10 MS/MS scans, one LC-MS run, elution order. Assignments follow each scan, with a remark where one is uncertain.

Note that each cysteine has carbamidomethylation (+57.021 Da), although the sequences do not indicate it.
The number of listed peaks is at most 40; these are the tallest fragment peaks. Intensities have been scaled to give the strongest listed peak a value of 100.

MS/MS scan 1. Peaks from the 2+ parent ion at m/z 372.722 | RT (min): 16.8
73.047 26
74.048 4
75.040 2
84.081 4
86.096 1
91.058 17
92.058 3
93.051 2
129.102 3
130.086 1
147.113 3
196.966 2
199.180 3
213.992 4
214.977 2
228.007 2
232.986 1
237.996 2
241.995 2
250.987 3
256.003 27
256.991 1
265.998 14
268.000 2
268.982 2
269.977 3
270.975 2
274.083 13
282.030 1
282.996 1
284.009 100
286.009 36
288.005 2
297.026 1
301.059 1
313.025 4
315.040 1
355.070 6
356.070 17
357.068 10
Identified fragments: no ion series assigned
Candidates: unassigned

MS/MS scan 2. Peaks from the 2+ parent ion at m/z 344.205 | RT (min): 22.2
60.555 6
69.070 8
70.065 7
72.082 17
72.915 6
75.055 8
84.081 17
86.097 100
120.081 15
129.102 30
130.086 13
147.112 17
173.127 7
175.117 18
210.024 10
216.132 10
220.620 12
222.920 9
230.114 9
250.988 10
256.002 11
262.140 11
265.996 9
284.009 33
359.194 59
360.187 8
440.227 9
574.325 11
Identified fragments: no ion series assigned
Candidates: unidentified

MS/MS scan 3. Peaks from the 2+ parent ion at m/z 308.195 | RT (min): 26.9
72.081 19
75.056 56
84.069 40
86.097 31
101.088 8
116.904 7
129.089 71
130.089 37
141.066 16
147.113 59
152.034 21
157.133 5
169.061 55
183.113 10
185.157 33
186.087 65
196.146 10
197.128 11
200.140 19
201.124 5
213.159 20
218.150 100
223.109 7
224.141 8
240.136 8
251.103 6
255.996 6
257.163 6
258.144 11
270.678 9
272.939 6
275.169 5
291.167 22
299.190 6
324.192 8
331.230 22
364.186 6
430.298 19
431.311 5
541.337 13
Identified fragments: no ion series assigned
Candidates: none found

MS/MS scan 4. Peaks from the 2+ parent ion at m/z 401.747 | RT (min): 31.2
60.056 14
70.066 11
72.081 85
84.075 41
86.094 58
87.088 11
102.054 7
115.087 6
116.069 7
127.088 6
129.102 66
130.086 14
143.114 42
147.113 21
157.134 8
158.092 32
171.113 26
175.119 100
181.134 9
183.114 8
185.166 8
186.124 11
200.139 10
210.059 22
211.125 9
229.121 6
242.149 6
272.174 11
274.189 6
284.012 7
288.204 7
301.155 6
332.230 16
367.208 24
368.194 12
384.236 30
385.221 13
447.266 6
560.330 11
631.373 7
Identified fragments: no ion series assigned
Candidates: no peptide assigned

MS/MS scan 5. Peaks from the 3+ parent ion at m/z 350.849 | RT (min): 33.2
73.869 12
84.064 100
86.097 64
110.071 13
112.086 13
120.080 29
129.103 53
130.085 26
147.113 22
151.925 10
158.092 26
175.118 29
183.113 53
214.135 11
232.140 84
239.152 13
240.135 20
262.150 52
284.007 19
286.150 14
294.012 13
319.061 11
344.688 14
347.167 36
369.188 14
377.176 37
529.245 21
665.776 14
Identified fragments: no ion series assigned
Candidates: no confident match

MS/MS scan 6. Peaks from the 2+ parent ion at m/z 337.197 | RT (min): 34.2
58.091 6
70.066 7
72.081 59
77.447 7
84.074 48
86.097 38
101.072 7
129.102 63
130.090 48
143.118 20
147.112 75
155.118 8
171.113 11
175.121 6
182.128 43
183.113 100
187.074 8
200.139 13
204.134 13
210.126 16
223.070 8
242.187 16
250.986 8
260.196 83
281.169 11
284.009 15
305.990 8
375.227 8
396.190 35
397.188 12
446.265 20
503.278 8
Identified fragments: no ion series assigned
Candidates: unknown

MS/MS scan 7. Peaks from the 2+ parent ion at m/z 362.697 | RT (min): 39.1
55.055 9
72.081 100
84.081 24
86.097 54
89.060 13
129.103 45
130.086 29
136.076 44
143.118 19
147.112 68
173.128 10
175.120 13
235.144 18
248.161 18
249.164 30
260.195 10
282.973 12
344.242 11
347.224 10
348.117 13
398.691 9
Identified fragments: no ion series assigned
Candidates: none found

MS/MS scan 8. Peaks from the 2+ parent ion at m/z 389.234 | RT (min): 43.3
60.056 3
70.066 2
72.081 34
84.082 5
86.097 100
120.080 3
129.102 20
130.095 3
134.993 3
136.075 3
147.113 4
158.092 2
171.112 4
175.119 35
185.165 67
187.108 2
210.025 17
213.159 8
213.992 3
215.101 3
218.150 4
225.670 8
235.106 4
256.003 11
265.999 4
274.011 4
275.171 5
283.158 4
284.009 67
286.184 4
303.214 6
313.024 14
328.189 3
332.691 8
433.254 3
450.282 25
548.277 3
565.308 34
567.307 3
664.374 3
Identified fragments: no ion series assigned
Candidates: no confident match

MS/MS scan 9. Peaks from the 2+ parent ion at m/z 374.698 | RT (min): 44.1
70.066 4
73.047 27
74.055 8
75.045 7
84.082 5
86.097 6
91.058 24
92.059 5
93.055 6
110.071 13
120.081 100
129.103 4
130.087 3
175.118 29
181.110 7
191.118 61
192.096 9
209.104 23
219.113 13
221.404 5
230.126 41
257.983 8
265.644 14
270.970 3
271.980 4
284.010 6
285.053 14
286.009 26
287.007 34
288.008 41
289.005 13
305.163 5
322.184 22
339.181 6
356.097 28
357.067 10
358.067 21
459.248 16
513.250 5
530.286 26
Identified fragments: no ion series assigned
Candidates: no peptide assigned

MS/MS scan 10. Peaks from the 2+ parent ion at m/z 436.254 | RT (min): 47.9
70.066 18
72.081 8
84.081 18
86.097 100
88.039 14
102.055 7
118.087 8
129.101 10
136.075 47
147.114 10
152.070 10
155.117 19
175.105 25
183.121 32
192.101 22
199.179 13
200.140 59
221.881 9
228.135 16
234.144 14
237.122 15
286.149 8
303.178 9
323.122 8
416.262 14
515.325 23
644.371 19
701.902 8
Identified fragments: 303.178 [y2 +QR], 416.262 [y3 +I], 515.325 [y4 +V], 644.371 [y5 +E], 228.135 [b2 +NL], 286.149 [y2-17], 200.140 [a2], 72.081 [V immonium], 86.097 [L/I immonium], 102.055 [E immonium]
Candidates:
- NLEVIQR - moderate

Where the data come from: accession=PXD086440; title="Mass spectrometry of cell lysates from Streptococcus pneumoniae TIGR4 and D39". Species in the dataset: Streptococcus pneumoniae TIGR4 and Streptococcus pneumoniae D39. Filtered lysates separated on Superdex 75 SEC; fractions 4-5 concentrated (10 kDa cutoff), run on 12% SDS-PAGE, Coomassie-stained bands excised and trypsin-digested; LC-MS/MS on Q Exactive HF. The digest was prepared with trypsin. Instrument | Q Exactive HF.